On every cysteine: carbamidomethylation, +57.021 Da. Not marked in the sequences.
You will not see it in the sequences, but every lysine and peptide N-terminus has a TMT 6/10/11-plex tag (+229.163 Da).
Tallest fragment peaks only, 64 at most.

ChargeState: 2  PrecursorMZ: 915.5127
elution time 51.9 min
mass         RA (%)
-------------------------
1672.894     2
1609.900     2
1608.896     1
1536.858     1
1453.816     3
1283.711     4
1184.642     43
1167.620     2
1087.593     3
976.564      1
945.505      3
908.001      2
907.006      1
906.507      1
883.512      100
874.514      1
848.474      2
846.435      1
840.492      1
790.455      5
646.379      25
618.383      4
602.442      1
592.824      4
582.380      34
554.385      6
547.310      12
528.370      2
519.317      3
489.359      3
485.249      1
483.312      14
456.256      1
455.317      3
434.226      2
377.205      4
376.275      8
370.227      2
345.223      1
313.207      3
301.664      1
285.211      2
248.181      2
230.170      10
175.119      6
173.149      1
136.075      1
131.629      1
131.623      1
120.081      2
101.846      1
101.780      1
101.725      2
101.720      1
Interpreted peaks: 120.081 [imm F]; 175.119 [y1]; 230.170 [tag ion]; 345.223 [y3]; 370.227 [b2-CH4SO]; 377.205 [b1]; 434.226 [b2]; 456.256 [y4-NH3]; 483.312 [b3-CH4SO]; 519.317 [a3]; 547.310 [b3]; 582.380 [b4-CH4SO]; 592.824 [y11 2+]; 618.383 [a4]; 646.379 [b4]; 790.455 [y7]; 840.492 [b6]; 883.512 [prec-CH4SO 2+]; 906.507 [prec-H2O 2+]; 907.006 [prec-NH3 2+]; 976.564 [b8-CH4SO]; 1087.593 [y10]; 1167.620 [y11-NH3]; 1184.642 [y11]; 1283.711 [y12]; 1453.816 [y14]
Peptide candidates: {"M(ox)GLVPPAEGFLQGLR": "99%"}
Mods: oxidation on M1; Molecular formula: C80[13C]4H137N20[15N]O22S; Calculated mass: 1829.0072 Da; Bonds covered: 9 of 14; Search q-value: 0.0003; Cleavage: one end was not made by the enzyme; Order not fixed by the main ion series: A7-E8, G9-Q12, G13-L14

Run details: The sample was prepared from Oceanidesulfovibrio marinus. Conditions of this sample: run type: fraction series; strain: CS1; material: cells. Digest: trypsin. Instrument: Q Exactive Plus, HCD.